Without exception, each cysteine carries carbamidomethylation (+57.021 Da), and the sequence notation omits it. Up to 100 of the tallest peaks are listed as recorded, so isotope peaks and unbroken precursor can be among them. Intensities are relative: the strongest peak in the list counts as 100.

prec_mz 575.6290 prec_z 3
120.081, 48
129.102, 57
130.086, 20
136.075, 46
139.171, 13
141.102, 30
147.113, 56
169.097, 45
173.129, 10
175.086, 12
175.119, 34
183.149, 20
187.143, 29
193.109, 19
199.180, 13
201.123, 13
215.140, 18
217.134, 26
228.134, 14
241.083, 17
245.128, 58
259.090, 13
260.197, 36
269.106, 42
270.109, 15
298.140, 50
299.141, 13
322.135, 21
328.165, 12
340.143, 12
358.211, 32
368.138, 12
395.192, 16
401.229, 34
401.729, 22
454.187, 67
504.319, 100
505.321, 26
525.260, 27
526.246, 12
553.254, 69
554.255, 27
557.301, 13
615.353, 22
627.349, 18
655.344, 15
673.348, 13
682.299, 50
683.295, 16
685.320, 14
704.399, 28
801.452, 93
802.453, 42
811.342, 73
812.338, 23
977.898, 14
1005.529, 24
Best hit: HMANVEELPAEPFLK, very high, 99%
PTMs: none; Molecular formula: C78H121N19O23S; Error: +2.8 ppm; Share of listed intensity explained: 77%; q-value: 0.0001
Fragment assignments:
120.08,Imm-F
129.10,y1-H2O
130.09,y1-NH3
141.10,PA-CO internal
147.11,y1
169.10,PA internal
217.13,PF-CO internal
245.13,PF internal
260.20,y2
269.11,b2
270.11,b2 13C
298.14,PAE internal
299.14,PAE internal 13C
322.14,b3-H2O
340.14,b3
358.21,PFL internal
395.19,PAEP internal
401.23,y7(2+)
401.73,y7(2+) 13C
454.19,b4
504.32,y4
505.32,y4 13C
525.26,a5
553.25,b5
554.26,b5 13C
615.35,y5-H2O
627.35,y11-H2O(2+)
655.34,PAEPFL internal
682.30,b6
704.40,y6
801.45,y7
802.45,y7 13C
811.34,b7
812.34,b7 13C

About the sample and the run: The peptides result from digestion with trypsin. Spectra from Q Exactive, fragmentation method HCD.